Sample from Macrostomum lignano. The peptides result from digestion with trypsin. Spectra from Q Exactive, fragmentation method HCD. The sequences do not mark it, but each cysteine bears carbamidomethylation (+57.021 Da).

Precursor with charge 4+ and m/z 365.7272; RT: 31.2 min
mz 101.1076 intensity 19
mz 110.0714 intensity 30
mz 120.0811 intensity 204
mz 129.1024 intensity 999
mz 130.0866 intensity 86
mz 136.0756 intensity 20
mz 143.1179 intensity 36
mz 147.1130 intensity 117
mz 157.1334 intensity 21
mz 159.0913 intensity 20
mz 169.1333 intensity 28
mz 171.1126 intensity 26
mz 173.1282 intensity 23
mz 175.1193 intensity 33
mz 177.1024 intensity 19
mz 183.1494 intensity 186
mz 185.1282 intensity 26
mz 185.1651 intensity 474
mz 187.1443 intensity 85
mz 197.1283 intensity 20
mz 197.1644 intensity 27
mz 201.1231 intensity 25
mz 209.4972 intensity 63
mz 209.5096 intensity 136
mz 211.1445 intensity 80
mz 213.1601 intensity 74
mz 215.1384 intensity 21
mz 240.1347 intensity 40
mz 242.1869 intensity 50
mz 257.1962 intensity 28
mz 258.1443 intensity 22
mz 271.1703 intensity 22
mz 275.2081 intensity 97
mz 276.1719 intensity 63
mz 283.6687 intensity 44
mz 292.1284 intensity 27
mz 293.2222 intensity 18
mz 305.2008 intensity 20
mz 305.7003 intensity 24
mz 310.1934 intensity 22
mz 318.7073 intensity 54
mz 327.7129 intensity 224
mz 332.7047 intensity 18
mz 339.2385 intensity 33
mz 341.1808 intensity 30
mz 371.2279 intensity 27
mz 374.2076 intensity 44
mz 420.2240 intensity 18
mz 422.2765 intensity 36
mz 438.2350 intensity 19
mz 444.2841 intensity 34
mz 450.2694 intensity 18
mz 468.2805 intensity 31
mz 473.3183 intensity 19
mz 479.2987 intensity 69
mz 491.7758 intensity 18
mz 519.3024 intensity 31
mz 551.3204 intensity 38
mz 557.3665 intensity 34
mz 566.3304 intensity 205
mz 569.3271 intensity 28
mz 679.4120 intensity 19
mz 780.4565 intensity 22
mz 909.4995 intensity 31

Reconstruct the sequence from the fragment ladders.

The precursor at m/z 365.7272 with charge 4+ has a neutral mass of 1458.880 Da.

y series, C-terminal residue first, counted from water plus a proton (19.018):
y1 147.1130: +128.0952 = K
y2 275.2081: +128.0951 = K
y3 422.2765: +147.0684 = F
y4 479.2987: +57.0222 = G
y5 566.3304: +87.0317 = S
y6 679.4120: +113.0816 = L/I
y7 780.4565: +101.0445 = T
y8 909.4995: +129.0430 = E
Between the last y ion and the whole peptide (MH+): 550.39 = a gap that this step does not resolve

Combined: [gap 550.39]ETLSGFKK. These steps give only the mass of each gap. Each L may be isoleucine.

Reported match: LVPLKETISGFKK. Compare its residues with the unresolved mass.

550.39 = LVPLK (calculated 550.384)
Total: 1458.881 Da calculated, 1458.880 Da from the precursor.

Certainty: very high, 99%
Labelled peaks: 129.1024 (y1-H2O) | 185.1651 (a2) | 566.3304 (y5) | 120.0811 (immonium F) | 147.1130 (y1) | 275.2081 (y2) | 130.0866 (y1-NH3) | 213.1601 (b2) | 479.2987 (y4) | 283.6687 (y5^2) | 240.1347 (ISG-H2O internal) | 422.2765 (y3) | 339.2385 (PLK internal) | 468.2805 (PLKE internal) | 519.3024 (y9^2) | 909.4995 (y8) | 257.1962 (y2-H2O) | 569.3271 (PLKET internal) | 371.2279 (LKE internal) | 292.1284 (SGF internal) | 780.4565 (y7) | 258.1443 (ISG internal) | 679.4120 (y6) | 101.1076 (immonium K) | 420.2240 (SGFK internal)